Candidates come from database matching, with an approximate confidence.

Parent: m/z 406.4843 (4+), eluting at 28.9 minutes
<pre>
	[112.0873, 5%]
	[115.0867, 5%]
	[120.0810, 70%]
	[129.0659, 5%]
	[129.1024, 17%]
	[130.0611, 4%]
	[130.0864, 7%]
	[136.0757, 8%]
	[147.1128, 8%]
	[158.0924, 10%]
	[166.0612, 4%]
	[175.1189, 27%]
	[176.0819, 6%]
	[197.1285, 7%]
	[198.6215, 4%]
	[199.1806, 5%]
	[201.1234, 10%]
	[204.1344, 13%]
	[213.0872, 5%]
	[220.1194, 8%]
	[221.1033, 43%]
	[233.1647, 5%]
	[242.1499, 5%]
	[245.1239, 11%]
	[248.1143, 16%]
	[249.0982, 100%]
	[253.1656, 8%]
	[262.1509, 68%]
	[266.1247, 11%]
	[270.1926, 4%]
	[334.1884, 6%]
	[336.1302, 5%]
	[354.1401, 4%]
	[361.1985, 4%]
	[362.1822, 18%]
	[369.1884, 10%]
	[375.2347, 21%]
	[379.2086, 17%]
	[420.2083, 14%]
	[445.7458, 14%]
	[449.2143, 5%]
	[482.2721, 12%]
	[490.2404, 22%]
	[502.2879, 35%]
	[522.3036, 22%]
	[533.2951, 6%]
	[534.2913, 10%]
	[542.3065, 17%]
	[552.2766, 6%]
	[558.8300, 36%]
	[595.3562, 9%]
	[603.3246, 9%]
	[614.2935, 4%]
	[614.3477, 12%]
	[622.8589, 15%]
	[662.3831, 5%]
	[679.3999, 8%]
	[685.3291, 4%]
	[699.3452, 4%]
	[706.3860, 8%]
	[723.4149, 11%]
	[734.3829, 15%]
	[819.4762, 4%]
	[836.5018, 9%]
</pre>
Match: QHIQLIRPDFLSR
ID confidence: 0.99
Close rivals: none close
Elemental formula: C73H119N23O19; Calculated monoisotopic mass: 1621.9053 Da; Precursor error: +1.7 ppm; Explained intensity: 70%; Bonds covered: 10 of 12; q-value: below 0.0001; Source protein: Ribonuclease E (rne, B6EIZ2); Residues: 242-254; Order taken from the database: Q1-H2, P8-D9
Assignments: immonium R-NH3 (112.0873); immonium F (120.0810); y1-NH3 (158.0924); y1 (175.1189); internal LS (201.1234); internal PD (213.0872); internal IQ (242.1499); y2-NH3 (245.1239); b2-H2O (248.1143); b2-NH3 (249.0982); y2 (262.1509); b2 (266.1247); internal IR (270.1926); b3-H2O (361.1985); b3-NH3 (362.1822); internal RPD (369.1884); y3 (375.2347); b3 (379.2086); y7++ (445.7458); internal IRPD (482.2721); b4-NH3 (490.2404); y8++ (502.2879); y4 (522.3036); b9-H2O++ (542.3065); y9++ (558.8300); b5-NH3 (603.3246); y10-NH3++ (614.3477); y10++ (622.8589); y11++ (679.3999); y6 (734.3829)

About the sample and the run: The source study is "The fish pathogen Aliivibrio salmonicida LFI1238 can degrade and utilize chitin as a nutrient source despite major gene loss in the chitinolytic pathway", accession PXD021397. Taxonomy: Aliivibrio salmonicida LFI1238. Sample conditions: strain: LFI1238; medium: minimal medium with 1% beta-chitin as sole carbon source; time: mid-exponential phase. enzyme=trypsin. Instrument used: Q Exactive. Fragmentation used: HCD.